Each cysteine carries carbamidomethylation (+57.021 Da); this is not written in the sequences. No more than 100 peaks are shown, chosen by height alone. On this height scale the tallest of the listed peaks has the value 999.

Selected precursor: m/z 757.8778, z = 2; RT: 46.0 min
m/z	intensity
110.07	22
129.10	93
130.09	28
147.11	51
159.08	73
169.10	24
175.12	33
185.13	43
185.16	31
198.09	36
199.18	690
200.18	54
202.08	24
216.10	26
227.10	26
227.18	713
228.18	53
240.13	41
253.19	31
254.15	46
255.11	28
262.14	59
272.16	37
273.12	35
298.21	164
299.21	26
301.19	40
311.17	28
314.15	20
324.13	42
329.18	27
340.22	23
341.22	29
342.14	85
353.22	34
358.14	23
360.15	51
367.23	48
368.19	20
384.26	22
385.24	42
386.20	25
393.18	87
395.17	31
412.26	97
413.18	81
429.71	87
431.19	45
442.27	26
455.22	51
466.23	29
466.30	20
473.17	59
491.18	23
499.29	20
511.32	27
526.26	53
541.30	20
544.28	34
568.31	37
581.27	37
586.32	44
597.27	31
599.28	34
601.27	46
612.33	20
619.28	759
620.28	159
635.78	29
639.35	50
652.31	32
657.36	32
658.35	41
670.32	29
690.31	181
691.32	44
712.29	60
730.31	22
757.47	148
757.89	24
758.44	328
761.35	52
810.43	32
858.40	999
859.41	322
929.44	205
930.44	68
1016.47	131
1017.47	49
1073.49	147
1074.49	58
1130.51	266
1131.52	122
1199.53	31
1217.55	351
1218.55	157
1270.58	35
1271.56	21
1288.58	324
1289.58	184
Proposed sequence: LLASGGSAPAAPEMDK - 0.99
PTMs: none
Chemical formula: C64H107N17O23S
Error: -2.4 ppm
Cleavages seen: 13 of 15
Observed mass: 1513.741 Da
Order taken from the database: P12-E13
Matched peaks:
147.11: y1
262.14: y2
393.18: y3
619.28: y5
690.31: y6
761.35: y7
858.40: y8
429.71: y8++
929.44: y9
1016.47: y10
1073.49: y11
1130.51: y12
1217.55: y13
1288.58: y14
227.18: b2
298.21: b3
385.24: b4
442.27: b5
499.29: b6
586.32: b7
657.36: b8
129.10: y1-H2O
130.09: y1-NH3
601.27: y5-H2O
1199.53: y13-H2O
1270.58: y14-H2O
1271.56: y14-NH3
635.78: y14-H2O++
367.23: b4-H2O
568.31: b7-H2O
639.35: b8-H2O
199.18: a2
159.08: int(AS)
169.10: int(AP)
185.13: int(LA)
198.09: int(ASG-H2O)
202.08: int(SGG)
216.10: int(ASG)
227.10: int(PE)
240.13: int(APA)
254.15: int(LAS-H2O)
272.16: int(LAS)
273.12: int(ASGG)
311.17: int(APAA)
329.18: int(LASG)
358.14: int(PEM)
466.23: int(PAAPE)
473.17: int(PEMD)
597.27: int(PAAPEM)
200.18: a2 iso1
228.18: b2 iso1
299.21: b3 iso1
620.28: y5 iso1
691.32: y6 iso1
859.41: y8 iso1
930.44: y9 iso1
1017.47: y10 iso1
1074.49: y11 iso1
1131.52: y12 iso1
1218.55: y13 iso1
1289.58: y14 iso1

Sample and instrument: Material from Methylocystis hydrogenophila was analysed. Sample details: strain: SC2; material: cells. Proteolysis was carried out with trypsin. Mass spectrometer used: Q Exactive.